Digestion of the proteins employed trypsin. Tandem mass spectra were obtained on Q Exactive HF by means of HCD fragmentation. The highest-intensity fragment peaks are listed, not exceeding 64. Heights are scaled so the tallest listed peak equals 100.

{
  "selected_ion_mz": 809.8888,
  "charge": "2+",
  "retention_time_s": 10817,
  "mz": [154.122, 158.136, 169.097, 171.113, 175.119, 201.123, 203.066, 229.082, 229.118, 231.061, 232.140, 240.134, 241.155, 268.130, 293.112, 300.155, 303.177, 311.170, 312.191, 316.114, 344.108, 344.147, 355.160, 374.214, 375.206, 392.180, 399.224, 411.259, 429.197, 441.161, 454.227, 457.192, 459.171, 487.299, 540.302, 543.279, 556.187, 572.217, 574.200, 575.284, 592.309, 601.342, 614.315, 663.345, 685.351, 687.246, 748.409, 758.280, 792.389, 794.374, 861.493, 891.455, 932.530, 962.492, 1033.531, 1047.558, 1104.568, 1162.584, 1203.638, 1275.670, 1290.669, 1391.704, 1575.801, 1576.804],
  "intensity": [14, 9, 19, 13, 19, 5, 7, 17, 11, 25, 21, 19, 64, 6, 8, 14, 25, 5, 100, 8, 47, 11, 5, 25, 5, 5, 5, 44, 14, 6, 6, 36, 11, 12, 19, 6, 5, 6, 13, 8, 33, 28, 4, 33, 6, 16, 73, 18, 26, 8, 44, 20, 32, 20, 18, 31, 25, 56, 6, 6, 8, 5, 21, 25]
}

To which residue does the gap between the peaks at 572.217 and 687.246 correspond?
Spacing 115.029 -> aspartate (D), residue mass 115.027.

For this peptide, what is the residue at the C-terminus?
That is arginine (R).

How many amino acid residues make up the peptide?
It has 15 residues.

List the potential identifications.
1. [Acetyl]-ADDLDDALFNLAAGR [firm, 99%]

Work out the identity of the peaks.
[(748.409, "y7"), (1162.584, "y11"), (344.108, "b3"), (861.493, "y8"), (457.192, "b4"), (932.530, "y9"), (1047.558, "y10"), (601.342, "y6"), (231.061, "internal-DD"), (374.214, "y4"), (303.177, "y3"), (232.140, "y2"), (175.119, "y1"), (758.280, "b7"), (229.082, "b2"), (687.246, "b6"), (429.197, "a4"), (300.155, "internal-DAL"), (487.299, "y5"), (459.171, "internal-DDLD"), (344.147, "internal-DDL"), (229.118, "internal-DL"), (316.114, "a3"), (203.066, "internal-DD-CO"), (572.217, "b5"), (1275.670, "y12"), (201.123, "internal-DL-CO")]

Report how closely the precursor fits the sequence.
The calculated m/z equals 809.8890; accordingly, the error equals -0.3 ppm.

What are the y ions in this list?
y1, y2, y3, y4, y5, y6, y7, y8, y9, y10, y11 and y12.